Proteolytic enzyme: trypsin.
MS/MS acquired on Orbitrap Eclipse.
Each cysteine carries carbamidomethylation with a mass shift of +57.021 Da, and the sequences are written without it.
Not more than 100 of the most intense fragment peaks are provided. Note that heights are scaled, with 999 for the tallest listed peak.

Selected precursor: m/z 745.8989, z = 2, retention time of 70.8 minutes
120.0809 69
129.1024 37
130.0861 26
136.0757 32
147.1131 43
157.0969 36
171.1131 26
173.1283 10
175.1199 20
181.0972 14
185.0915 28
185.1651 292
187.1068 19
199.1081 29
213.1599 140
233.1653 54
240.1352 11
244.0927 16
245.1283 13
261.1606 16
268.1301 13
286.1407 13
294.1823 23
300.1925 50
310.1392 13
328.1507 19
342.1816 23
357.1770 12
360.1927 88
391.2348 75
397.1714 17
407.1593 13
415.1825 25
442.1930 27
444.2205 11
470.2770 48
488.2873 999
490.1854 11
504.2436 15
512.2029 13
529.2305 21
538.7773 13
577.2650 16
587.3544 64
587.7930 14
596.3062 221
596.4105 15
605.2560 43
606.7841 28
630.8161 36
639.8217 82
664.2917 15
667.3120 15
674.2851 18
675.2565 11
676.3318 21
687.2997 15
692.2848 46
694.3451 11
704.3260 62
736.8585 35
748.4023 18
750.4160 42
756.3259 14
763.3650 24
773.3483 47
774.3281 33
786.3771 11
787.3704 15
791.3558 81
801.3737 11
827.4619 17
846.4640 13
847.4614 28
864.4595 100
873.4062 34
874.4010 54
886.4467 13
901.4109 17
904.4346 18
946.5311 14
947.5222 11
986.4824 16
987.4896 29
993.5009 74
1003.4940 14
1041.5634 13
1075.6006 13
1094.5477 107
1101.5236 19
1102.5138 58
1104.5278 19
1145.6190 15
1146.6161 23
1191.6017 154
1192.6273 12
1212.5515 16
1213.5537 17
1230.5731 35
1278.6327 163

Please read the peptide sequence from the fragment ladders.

In neutral form, the 2+ precursor at m/z 745.8989 has a mass of 1489.783 Da.

y ladder, read from the C-terminal end, beginning with water plus a proton (19.018):
y1 147.1131: +128.0953 = K
y2 294.1823: +147.0692 = F
y3 391.2348: +97.0525 = P
y4 488.2873: +97.0525 = P
y5 587.3544: +99.0671 = V
y6 750.4160: +163.0616 = Y
y7 864.4595: +114.0435 = N
y8 993.5009: +129.0414 = E
y9 1094.5477: +101.0468 = T
y10 1191.6017: +97.0540 = P
y11 1278.6327: +87.0310 = S
Last y ion to whole peptide (MH+): 212.16 = perhaps L/I + V (order unknown)

b-ion series, N-terminus onward, starting at 1.007 (a proton):
b2 213.1599: +212.1526 = perhaps L/I + V (order unknown)
b3 300.1925: +87.0326 = S
b? 904.4346: +604.2421 = residues not identified by this step
b? 1003.4940: +99.0594 = V

Partial sequence: (212.1526 Da)SPTENYVPPFK.

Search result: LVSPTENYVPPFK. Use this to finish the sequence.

212.1526: LV, 212.152 by calculation
Total: 1489.782 Da calculated, 1489.783 Da from the precursor.

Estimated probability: 0.99
Peaks accounted for:
m/z 120.0809: Imm-F
m/z 129.1024: y(1)-H2O
m/z 130.0861: y(1)-NH3
m/z 136.0757: Imm-Y
m/z 147.1131: y(1)
m/z 157.0969: internal-SP-CO
m/z 171.1131: internal-PT-CO
m/z 181.0972: internal-PT-H2O
m/z 185.0915: internal-SP
m/z 185.1651: a(2)
m/z 187.1068: internal-VS
m/z 199.1081: internal-PT
m/z 213.1599: b(2)
m/z 244.0927: internal-EN
m/z 245.1283: internal-PF
m/z 268.1301: internal-SPT-H2O
m/z 286.1407: internal-SPT
m/z 294.1823: y(2)
m/z 300.1925: b(3)
m/z 310.1392: internal-PTE-H2O
m/z 328.1507: internal-PTE
m/z 342.1816: internal-PPF
m/z 360.1927: internal-YVP
m/z 391.2348: y(3)
m/z 415.1825: internal-SPTE
m/z 442.1930: internal-PTEN
m/z 470.2770: y(4)-H2O
m/z 488.2873: y(4)
m/z 538.7773: y(9)-H2O++
m/z 587.3544: y(5)
m/z 587.7930: y(10)-NH3++
m/z 596.3062: y(10)++
m/z 605.2560: internal-PTENY
m/z 630.8161: y(11)-H2O++
m/z 639.8217: y(11)++
m/z 704.3260: internal-PTENYV
m/z 750.4160: y(6)
m/z 864.4595: y(7)
m/z 904.4346: b(8)
m/z 986.4824: b(9)-NH3
m/z 993.5009: y(8)
m/z 1003.4940: b(9)
m/z 1094.5477: y(9)
m/z 1191.6017: y(10)
m/z 1278.6327: y(11)